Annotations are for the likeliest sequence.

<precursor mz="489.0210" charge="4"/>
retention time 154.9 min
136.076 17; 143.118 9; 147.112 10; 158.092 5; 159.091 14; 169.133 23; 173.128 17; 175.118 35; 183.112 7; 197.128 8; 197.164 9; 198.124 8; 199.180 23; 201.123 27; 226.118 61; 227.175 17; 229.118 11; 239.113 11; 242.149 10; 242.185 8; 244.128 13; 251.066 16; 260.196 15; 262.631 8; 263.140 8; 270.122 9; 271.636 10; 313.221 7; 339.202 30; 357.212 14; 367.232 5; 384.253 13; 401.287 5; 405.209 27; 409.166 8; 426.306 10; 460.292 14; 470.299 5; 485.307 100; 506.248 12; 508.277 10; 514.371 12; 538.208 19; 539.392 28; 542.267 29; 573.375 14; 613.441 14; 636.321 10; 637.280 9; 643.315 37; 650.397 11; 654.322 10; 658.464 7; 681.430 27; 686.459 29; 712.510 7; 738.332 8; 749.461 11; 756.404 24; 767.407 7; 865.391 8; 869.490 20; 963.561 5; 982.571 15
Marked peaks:
y1 +R 175.12
y3 +TE 405.21
y4 +H 542.27
y4++ 271.64
y5 +T 643.32
y6 +L 756.40
y7 +L 869.49
y8 +L 982.57
y1-NH3 158.09
y4-H2O++ 262.63
DKL internal 357.21
DKLL internal 470.30
immonium W 159.09
Peptide candidates: {"EGLIQWDKLLLTHTER isolated at M+1": "fairly confident"}
Modifications: none
Formula: C88H142N24O26
Monoisotopic mass: 1951.0527 Da
Observed mass: 1952.055 Da (M+1 peak)

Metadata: The sample derives from Homo sapiens. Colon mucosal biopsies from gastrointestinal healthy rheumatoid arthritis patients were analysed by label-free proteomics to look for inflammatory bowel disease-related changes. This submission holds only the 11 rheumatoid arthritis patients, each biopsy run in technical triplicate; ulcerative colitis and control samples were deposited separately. Sample details: material: colon mucosa biopsy; clinical group: rheumatoid arthritis, gastrointestinal healthy; method: label-free LC-MS/MS, Q Exactive Plus, positive DDA. Proteolytic enzyme: trypsin. Method used for fragmentation: HCD.